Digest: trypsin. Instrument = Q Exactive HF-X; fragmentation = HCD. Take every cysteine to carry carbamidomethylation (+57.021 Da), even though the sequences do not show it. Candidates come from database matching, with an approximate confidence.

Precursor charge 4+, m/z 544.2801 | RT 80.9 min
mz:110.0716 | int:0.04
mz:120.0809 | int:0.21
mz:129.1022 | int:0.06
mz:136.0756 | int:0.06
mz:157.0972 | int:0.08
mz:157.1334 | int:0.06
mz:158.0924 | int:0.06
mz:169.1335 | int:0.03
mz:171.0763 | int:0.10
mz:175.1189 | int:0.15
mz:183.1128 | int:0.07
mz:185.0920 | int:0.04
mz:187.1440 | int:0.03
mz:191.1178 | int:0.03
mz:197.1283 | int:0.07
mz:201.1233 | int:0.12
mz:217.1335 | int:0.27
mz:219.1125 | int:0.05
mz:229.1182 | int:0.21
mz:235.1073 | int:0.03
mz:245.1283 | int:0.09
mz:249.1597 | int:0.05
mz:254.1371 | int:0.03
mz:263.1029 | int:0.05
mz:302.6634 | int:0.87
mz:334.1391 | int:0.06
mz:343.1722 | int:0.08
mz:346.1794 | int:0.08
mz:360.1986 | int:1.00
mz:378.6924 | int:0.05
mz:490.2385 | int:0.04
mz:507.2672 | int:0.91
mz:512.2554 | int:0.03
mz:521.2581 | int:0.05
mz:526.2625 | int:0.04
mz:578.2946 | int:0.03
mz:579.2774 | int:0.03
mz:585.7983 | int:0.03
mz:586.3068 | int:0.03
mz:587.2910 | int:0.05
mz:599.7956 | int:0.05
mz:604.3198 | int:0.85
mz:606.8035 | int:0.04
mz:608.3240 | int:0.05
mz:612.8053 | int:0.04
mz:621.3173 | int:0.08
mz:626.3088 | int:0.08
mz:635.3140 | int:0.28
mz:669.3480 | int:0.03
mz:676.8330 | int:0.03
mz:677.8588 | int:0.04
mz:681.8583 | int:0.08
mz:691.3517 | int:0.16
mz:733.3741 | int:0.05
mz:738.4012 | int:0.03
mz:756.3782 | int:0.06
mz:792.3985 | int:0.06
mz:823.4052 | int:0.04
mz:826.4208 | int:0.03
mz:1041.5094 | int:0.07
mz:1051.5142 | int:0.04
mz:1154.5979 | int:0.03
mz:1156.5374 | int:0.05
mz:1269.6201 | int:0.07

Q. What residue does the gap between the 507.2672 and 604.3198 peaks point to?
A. Subtraction gives 97.0526, which matches the residue mass of proline (P) (97.0528).

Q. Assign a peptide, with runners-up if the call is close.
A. LDSQK(gg)HIDFALTSPFGGAR, 0.99

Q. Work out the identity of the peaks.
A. imm H = 110.07, imm F = 120.08, SP-CO internal = 157.10, y1-NH3 = 158.09, y1 = 175.12, SP internal = 185.09, FA-CO internal = 191.12, a2 = 201.12, PF-CO internal = 217.13, FA internal = 219.11, b2 = 229.12, DF-CO internal = 235.11, PF internal = 245.13, y5^2 = 254.14, DF internal = 263.10, y6^2 = 302.66, DFA internal = 334.14, y4-NH3 = 343.17, y7^2 = 346.18, y4 = 360.20, y5-NH3 = 490.24, y5 = 507.27, b8^2 = 526.26, y6-NH3 = 587.29, b9^2 = 599.80, y6 = 604.32, b10-H2O^2 = 626.31, b10^2 = 635.31, y7 = 691.35, b12-H2O^2 = 733.37, y8 = 792.40, b6 = 823.41, b8 = 1051.51, b10 = 1269.62